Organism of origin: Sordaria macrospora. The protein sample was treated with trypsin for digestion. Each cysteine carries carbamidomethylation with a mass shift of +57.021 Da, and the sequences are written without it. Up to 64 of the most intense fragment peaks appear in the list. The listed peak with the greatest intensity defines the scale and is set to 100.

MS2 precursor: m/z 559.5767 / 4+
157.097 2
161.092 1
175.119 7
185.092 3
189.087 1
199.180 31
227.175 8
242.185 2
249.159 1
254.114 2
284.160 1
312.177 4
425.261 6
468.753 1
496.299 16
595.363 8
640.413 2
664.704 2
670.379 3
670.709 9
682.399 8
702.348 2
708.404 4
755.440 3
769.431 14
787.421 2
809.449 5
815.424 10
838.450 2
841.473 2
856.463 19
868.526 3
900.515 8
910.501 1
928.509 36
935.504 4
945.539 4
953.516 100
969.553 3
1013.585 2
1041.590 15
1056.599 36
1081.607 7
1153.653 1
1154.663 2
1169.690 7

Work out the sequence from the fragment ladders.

Precursor m/z 559.5767 at 4+ works out to 2234.278 Da neutral mass.

y-ion ladder, read starting at the C-terminus, from H2O plus a proton (19.018):
y1 175.119: +156.101 = R
y2 312.177: +137.058 = H
y3 425.261: +113.084 = L/I
y4 496.299: +71.038 = A
y5 595.363: +99.064 = V
y6 682.399: +87.036 = S
y7 769.431: +87.032 = S
y8 856.463: +87.032 = S
y9 953.516: +97.053 = P
y10 1081.607: +128.091 = K
Intact peptide (MH+) less the final y ion: 1153.68 = a gap (residues unknown)

The b series is read from the N-terminus and starts from a proton (1.007):
b2 227.175: +226.168 = maybe L/I + L/I
b ion 928.509: +701.334 = a gap (residues unknown)
b ion 1041.590: +113.081 = L/I

b 1041.590 plus y 1081.607 differs from the neutral mass plus two protons by 113.10 = L/I

Result: <226.168><701.334>LLKPSSSVALHR, incomplete where a mass is shown. Leu and Ile weigh the same, so both are written L.

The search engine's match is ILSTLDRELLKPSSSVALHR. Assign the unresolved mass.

226.168: IL, 226.168 by calculation
701.334: STLDRE, 701.334 by calculation
The whole peptide comes to 2234.275 Da, against 2234.278 measured.

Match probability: 98%
Assigned peaks:
mz,ion
953.516,y9
928.509,b8
199.180,a2
856.463,y8
496.299,y4
1041.590,b9
769.431,y7
595.363,y5
682.399,y6
227.175,b2
900.515,a8
175.119,y1
1081.607,y10
425.261,y3
935.504,y9-18
312.177,y2
185.092,int(PS)
670.379,y18^3
838.450,y8-18
242.185,int(LK)
157.097,int(PS-28)
161.092,int(ST-28)
910.501,b8-18
189.087,int(ST)